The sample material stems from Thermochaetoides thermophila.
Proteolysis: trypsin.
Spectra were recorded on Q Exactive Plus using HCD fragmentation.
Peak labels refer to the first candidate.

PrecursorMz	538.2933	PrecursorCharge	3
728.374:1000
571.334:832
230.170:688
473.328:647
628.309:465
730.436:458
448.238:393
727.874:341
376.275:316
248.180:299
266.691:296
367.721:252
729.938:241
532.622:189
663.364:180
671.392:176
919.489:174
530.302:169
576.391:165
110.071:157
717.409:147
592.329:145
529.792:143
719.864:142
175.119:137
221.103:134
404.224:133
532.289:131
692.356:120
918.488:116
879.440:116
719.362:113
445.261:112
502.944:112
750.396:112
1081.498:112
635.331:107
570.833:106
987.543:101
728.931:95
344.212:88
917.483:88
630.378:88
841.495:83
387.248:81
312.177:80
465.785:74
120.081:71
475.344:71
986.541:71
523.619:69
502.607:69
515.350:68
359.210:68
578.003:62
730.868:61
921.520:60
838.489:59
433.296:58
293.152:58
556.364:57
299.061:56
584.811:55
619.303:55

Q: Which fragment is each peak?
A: 376.275 (y1); 266.691 (y2++); 367.721 (y4++); 584.811 (y8++); 635.331 (y9++); 344.212 (b1); 445.261 (b2); 592.329 (b3); 663.364 (b4); 750.396 (b5); 879.440 (b6); 1081.498 (b8); 619.303 (b9++); 515.350 (y2-NH3); 630.378 (y3-NH3); 717.409 (y4-NH3); 359.210 (y4-NH3++); 532.289 (parent-H2O+++); 532.622 (parent-NH3+++); 120.081 (immonium F); 230.170 (tag ion)

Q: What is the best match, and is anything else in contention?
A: [+229.1629]-NTFASESDRK[+229.1629] - 0.99

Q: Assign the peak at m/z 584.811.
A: The signal at m/z 584.811 corresponds to y8++, namely the last 8 residues (FASESDRK), charge 2+.

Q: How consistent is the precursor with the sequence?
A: Computed m/z 538.2947, giving -2.6 ppm error.